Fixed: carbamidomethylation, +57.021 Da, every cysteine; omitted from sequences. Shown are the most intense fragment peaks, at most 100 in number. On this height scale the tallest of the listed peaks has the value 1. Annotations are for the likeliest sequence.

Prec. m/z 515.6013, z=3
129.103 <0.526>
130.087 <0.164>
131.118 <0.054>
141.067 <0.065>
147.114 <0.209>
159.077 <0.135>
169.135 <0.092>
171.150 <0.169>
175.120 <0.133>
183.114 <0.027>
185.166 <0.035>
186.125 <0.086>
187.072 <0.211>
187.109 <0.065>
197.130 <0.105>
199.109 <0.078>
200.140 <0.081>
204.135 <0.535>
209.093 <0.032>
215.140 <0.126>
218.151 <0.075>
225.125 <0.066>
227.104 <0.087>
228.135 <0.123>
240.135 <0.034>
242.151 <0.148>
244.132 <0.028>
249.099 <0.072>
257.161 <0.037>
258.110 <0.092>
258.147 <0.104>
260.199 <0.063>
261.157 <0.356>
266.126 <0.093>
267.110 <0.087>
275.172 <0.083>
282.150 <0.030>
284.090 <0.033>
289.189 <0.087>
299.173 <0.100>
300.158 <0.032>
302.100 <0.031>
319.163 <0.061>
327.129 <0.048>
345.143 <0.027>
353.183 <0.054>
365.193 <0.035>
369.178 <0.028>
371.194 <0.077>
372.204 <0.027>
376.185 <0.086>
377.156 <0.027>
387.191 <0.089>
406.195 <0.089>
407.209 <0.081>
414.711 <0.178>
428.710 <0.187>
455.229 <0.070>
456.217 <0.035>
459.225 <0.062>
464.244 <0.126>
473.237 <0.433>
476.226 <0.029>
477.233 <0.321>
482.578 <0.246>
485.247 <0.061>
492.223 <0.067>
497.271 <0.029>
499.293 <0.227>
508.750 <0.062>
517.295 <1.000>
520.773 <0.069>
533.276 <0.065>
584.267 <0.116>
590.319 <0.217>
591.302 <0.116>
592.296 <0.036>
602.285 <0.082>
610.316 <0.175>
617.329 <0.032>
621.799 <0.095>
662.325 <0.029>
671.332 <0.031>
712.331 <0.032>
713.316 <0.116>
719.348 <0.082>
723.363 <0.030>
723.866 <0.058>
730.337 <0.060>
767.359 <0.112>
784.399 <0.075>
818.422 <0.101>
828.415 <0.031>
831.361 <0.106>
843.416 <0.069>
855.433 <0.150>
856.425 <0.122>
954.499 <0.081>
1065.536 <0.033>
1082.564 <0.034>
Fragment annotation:
* 147.114 = y1+ +K
* 204.135 = y2+ +G
* 319.163 = y3+ +D
* 406.195 = y4+ +S
* 477.233 = y5+ +A
* 590.319 = y6+ +I
* 784.399 = y8+ +GH
* 855.433 = y9+ +A
* 954.499 = y10+ +V
* 1082.564 = y11+ +Q
* 610.316 = y12++ +H
* 723.363 = y14++ +PE
* 482.578 = y14+++
* 197.130 = b2+ +VP
* 818.422 = b8+
* 671.332 = b13++
* 129.103 = y1-H2O+
* 130.087 = y1-NH3+
* 186.125 = y2-H2O+
* 187.109 = y2-NH3+
* 459.225 = y5-H2O+
* 1065.536 = y11-NH3+
* 533.276 = y11-NH3++
* 662.325 = b13-H2O++
* 169.135 = a2+
* 228.135 = internal VAG
* 266.126 = internal AGH
* 299.173 = internal QVA
* 365.193 = internal HQV
* 387.191 = internal IASD
* 492.223 = internal PEHQ
Top hit: VPEHQVAGHIASDGK
Posterior probability: 99%
Mods: none; Chemical formula: C66H105N21O22; Monoisotopic mass: 1543.7743 Da; Error: +5.0 ppm; Share of listed intensity explained: 37%; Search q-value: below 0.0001; Measured neutral mass: 1543.782 Da; Order not fixed by the main ion series: none

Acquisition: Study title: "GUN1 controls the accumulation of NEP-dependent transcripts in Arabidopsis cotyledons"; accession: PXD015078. Sample species: Arabidopsis thaliana. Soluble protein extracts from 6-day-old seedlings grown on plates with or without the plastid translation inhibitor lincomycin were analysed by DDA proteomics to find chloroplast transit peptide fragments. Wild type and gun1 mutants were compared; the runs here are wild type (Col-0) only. Recorded for this sample: strain: Col-0; genotype: wild type; material: seedlings (cotyledons); treatment: lincomycin; time: 6 days after sowing; extract: soluble protein fraction. For digestion, trypsin was used. Instrument used: Q Exactive.